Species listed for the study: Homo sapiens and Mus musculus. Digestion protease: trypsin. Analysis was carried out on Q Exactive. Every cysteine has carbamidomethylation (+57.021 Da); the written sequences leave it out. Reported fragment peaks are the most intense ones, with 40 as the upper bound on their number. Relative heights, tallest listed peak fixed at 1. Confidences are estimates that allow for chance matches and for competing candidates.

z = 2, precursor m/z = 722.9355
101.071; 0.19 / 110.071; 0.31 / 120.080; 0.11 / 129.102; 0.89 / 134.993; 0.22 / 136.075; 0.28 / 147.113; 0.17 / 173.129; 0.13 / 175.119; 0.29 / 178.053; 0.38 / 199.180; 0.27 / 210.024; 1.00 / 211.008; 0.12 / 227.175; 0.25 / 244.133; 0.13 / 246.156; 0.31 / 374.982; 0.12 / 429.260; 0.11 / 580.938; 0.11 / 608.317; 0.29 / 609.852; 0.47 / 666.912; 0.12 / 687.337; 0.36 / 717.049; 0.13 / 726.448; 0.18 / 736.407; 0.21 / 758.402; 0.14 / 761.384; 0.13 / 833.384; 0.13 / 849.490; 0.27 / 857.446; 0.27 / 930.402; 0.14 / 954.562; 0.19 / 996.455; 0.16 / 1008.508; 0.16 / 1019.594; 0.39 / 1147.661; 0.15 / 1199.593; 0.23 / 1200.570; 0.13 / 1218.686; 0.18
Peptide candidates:
* LLAQGLIKGQTFR	very strong
PTMs: none; Formula: C66H113N19O17; Precursor mass error: +0.2 ppm; Bonds covered: 7 of 12
Marked peaks: imm(Q) 101.07, imm(F) 120.08, y1 175.12, a2 199.18, b2 227.18, y5 608.32, y11++ 609.85, y6 736.41, y7 849.49, y9 1019.59, y10 1147.66, y11 1218.69